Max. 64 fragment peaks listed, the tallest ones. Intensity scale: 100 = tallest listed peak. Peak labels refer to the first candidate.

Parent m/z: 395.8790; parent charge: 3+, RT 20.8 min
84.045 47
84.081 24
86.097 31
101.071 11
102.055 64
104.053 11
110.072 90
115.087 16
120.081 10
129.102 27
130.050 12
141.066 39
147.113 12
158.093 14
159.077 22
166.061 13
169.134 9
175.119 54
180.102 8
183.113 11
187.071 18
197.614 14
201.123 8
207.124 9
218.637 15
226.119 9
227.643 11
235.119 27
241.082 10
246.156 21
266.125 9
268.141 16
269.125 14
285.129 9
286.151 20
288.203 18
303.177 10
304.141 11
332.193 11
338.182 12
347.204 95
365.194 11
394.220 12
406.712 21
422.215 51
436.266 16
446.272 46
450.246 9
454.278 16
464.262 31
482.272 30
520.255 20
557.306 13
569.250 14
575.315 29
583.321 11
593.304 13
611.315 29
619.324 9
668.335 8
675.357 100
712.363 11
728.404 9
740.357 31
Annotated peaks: Imm-E-H2O 84.05, a1 102.06, y1-NH3 158.09, y1 175.12, y2 246.16, b2-H2O 268.14, b2-NH3 269.13, b2 286.15, y3 347.20, b3-H2O 365.19, y4 446.27, a4 454.28, b4-H2O 464.26, b4 482.27, y5-H2O 557.31, y5 575.32, a5 583.32, b5-H2O 593.30, b5 611.32, a6 712.36, b6 740.36
Rank 1: ERPVEEVTAR
ID confidence: almost certain, 99%
Runners-up: nothing close
Elemental formula: C49H84N16O18 | Calculated mass: 1184.6149 Da | Matched intensity: 43% | Protein's organism: Sparus aurata

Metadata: Sample origin: Sparus aurata. Sample details: material: liver; trial: overcrowding; time: 54 days. Digestion of the proteins employed trypsin. Acquisition instrument: Q Exactive.